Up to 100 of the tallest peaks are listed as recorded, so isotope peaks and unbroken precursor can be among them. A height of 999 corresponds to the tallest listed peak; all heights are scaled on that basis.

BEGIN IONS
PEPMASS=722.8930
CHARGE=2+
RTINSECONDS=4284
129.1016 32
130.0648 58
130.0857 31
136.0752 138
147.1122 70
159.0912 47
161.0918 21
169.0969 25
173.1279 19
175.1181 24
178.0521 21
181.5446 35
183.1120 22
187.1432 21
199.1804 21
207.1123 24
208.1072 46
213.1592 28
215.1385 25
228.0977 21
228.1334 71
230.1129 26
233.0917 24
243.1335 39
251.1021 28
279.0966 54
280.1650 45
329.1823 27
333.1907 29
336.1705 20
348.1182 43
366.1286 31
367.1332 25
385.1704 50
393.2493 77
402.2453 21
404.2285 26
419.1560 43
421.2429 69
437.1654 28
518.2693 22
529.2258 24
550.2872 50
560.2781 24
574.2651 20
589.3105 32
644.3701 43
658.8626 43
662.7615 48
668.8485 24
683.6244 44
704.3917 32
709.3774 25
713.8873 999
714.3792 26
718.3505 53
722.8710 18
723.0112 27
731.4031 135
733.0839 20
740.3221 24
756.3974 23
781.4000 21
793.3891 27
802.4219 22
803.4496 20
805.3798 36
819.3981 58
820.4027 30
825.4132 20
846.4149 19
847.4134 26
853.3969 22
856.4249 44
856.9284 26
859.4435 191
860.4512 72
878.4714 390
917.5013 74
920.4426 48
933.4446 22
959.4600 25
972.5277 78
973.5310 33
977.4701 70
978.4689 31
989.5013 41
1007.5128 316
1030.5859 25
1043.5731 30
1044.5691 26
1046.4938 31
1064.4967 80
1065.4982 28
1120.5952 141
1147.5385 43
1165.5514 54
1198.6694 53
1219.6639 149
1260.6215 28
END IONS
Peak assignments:
175.1181: y1 +R
402.2453: y3 +NL
644.3701: y5 +LE
731.4031: y6 +S
878.4714: y7 +F
1007.5128: y8 +E
1120.5952: y9 +L
1219.6639: y10 +V
658.8626: y11^2 +P
714.3792: b6
989.5013: y8-H2O
208.1072: b2-H2O
421.2429: b4-NH3
550.2872: b5-NH3
713.8873: prec-H2O^2
213.1592: internal VL
215.1385: internal LE-CO
228.1334: internal NL
243.1335: internal LE
Candidates, best first:
1) QPVLEFSLENLR | 0.99
Elemental formula: C65H105N17O20
Calculated mass: 1443.7722 Da
Error: -0.5 ppm
Matched intensity: 46%
Species: Homo sapiens
Measured neutral mass: 1443.771 Da
Order not fixed by the main ion series: L8-E9, N10-L11

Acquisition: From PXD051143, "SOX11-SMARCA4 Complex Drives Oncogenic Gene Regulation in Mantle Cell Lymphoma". The sample derives from Homo sapiens. Sample details: strain: JVM2; material: nuclear protein extract; genotype: BioID2-SOX11 fusion; treatment: doxycycline 0.1 ug/mL and biotin 50 uM; time: 24 h; extract: streptavidin pull-down of biotinylated proteins. Proteins were digested with trypsin. Note that the data were acquired on Orbitrap Fusion Lumos with HCD fragmentation.